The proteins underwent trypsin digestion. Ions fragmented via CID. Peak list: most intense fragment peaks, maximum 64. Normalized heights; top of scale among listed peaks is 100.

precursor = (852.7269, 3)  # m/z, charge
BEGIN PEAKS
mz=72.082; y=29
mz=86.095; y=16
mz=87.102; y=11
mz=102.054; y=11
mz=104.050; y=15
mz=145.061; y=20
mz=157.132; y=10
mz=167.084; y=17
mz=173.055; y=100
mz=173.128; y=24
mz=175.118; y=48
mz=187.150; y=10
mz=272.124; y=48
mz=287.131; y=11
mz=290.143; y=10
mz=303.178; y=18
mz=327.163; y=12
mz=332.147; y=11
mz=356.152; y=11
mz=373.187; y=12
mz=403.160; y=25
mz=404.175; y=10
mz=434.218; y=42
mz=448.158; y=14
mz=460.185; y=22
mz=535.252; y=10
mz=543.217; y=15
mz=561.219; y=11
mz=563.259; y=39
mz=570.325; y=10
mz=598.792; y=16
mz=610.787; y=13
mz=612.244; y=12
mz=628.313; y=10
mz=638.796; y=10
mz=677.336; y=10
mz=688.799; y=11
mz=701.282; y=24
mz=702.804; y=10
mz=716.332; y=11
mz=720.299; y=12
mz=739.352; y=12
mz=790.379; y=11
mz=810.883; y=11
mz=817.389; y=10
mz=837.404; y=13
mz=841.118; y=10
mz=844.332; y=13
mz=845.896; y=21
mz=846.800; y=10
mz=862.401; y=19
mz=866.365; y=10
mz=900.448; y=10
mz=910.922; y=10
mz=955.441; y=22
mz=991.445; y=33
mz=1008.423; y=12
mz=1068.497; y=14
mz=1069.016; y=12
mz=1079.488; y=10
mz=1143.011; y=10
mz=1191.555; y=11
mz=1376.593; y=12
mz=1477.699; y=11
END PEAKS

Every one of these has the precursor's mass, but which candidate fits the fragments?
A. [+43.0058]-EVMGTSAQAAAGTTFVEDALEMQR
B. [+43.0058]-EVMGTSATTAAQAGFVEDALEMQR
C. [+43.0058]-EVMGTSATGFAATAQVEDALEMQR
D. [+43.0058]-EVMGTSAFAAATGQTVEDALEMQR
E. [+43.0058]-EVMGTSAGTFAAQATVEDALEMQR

The answer is D, [+43.0058]-EVMGTSAFAAATGQTVEDALEMQR. b and y ions with a match: 11 for A, 11 for B, 11 for C, 17 for D and 12 for E.

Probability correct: 90%
Peaks accounted for:
72.082 immonium V
86.095 immonium L/I
102.054 immonium E
145.061 a1
173.055 b1
175.118 y1
272.124 b2
303.178 y2
403.160 b3
434.218 y3
460.185 b4
543.217 b5-H2O
563.259 y4
701.282 b7-H2O
739.352 y13^2
837.404 y16-NH3^2
845.896 y16^2
862.401 y7
866.365 b8
910.922 y17-NH3^2
991.445 y8
1068.497 y21-H2O^2
1069.016 y21-NH3^2
1079.488 b11
1143.011 y22^2
1191.555 y10
1477.699 y13